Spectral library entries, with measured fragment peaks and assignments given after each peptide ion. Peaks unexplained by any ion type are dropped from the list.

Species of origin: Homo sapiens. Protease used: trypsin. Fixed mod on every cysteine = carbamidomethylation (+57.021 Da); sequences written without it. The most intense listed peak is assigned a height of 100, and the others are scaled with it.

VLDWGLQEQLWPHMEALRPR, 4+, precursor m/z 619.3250
143.12 11 int. GL-CO
159.09 36 imm(W)
171.11 5 int. GL
175.12 4 y1
185.16 46 a2
213.16 13 b2
235.12 3 int. PH
244.11 6 int. WG
258.11 3 int. QE
274.12 18 int. DW-CO
299.17 3 int. GLQ
302.11 7 int. DW
328.19 12 b3
359.14 11 int. DWG
638.33 4 y10-NH3 2+
823.42 8 y13-NH3 2+
895.97 24 y14 2+
1009.54 14 y8
1089.56 4 y9-NH3
1106.59 100 y9
1292.67 45 y10
1405.75 28 y11
1516.79 9 y12-NH3
1533.81 39 y12
1662.85 73 y13
1772.90 16 y14-H2O
1773.89 30 y14-NH3
1904.00 20 y15
1944.00 9 y16-NH3
1961.01 90 y16
Estimated confidence: 0.99

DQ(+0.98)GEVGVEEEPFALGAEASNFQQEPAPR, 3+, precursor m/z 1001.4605
120.08 23 imm(F)
175.12 13 y1
245.08 15 b2
268.13 7 int. GEV-H2O
272.17 21 y2
286.14 10 int. GEV
302.10 11 b3
316.16 12 int. PFA
431.14 26 b4
440.26 100 y4
530.21 10 b5
569.30 27 y5
686.31 11 b7
687.34 11 y12 2+
697.36 26 y6
815.35 8 b8
825.42 27 y7
972.49 35 y8
1073.43 12 b10
1086.53 38 y9
1173.57 89 y10
1227.59 12 y11-NH3
1244.59 68 y11
1373.64 37 y12
1388.61 18 b13
1501.70 72 y14
Estimated confidence: 0.95

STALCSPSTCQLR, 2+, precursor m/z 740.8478
133.04 8 imm(C(cam))
157.13 5 int. AL-CO
161.09 2 a2
171.08 20 b2-H2O
173.09 1 int. TA
175.12 14 y1
185.13 3 int. AL
189.09 17 b2
220.08 2 int. CS-CO
242.11 49 b3-H2O
248.07 4 int. CS
260.12 22 b3
345.16 3 int. ALC
345.21 7 a4
355.20 3 b4-H2O
373.21 9 b4
416.26 1 y3
474.73 2 y8 2+
576.29 3 y4
677.33 4 y5
687.31 1 int. PSTCQL
732.33 1 prec-NH3 2+
764.37 9 y6
844.39 4 y7-NH3
861.42 93 y7
930.44 4 y8-H2O
931.43 1 y8-NH3
948.46 80 y8
1090.47 2 y9-H2O
1091.47 5 y9-NH3
1108.49 100 y9
1221.57 18 y10
1292.60 5 y11
Estimated confidence: 0.99